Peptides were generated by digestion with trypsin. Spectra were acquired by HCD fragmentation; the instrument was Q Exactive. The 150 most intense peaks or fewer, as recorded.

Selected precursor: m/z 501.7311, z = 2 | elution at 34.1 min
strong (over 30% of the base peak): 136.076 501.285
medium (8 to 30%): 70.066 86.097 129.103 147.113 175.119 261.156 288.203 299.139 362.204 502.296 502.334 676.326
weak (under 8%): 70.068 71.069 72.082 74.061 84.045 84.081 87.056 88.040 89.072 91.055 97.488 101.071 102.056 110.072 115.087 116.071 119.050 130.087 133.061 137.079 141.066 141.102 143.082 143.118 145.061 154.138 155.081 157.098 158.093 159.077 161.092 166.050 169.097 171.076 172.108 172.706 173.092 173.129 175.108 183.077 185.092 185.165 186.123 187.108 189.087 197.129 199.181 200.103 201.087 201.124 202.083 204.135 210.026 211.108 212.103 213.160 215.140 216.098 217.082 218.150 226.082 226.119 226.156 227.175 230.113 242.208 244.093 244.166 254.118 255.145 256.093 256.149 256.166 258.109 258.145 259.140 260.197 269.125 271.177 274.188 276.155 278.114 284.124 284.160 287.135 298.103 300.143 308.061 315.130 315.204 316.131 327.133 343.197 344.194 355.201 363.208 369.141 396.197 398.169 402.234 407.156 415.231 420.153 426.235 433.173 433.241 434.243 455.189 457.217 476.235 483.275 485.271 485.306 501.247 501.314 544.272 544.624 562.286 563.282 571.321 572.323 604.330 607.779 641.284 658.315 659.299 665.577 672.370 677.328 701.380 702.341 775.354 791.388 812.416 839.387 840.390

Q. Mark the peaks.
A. y1 +K = 147.113, y2 +G = 204.135, y3 +G = 261.156, y4 +T = 362.204, y5 +A = 433.241, y6 +E = 562.286, y7 +N = 676.326, y8 +Y = 839.387, b2 +YY = 327.133, y1-H2O = 129.103, y1-NH3 = 130.087, y2-H2O = 186.123, y2-NH3 = 187.108, y4-H2O = 344.194, y4-NH3 2+ = 173.092, y5-H2O = 415.231, y6-H2O = 544.272, y7-H2O = 658.315, y7-NH3 = 659.299, a2 = 299.139, internal-TG-H2O = 141.066, internal-TG = 159.077, internal-EA-H2O = 183.077, internal-EA = 201.087, internal-ATG-H2O = 212.103, internal-TGG = 216.098, internal-NE-H2O = 226.082, internal-ATG = 230.113, internal-NE = 244.093, internal-YN = 278.114, internal-ATGG = 287.135, internal-NEA = 315.130, internal-YNE = 407.156, imm T = 74.061, imm E-H2O = 84.045, imm K-NH3 = 84.081, imm N = 87.056, imm E = 102.056, imm Y = 136.076, imm Y isotope = 137.079, a2 isotope = 300.143, internal-NEA isotope = 316.131, y4 isotope = 363.208, y5 isotope = 434.243, y7 isotope = 677.328, y8 isotope = 840.390

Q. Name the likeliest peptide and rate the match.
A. YYNEATGGK
Estimated confidence: high

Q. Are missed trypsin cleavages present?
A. The peptide contains none.

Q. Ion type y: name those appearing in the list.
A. y1, y2, y3, y4, y5, y6, y7 and y8.

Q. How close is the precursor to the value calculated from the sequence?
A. Theory gives m/z 501.7300; the error is then +2.2 ppm.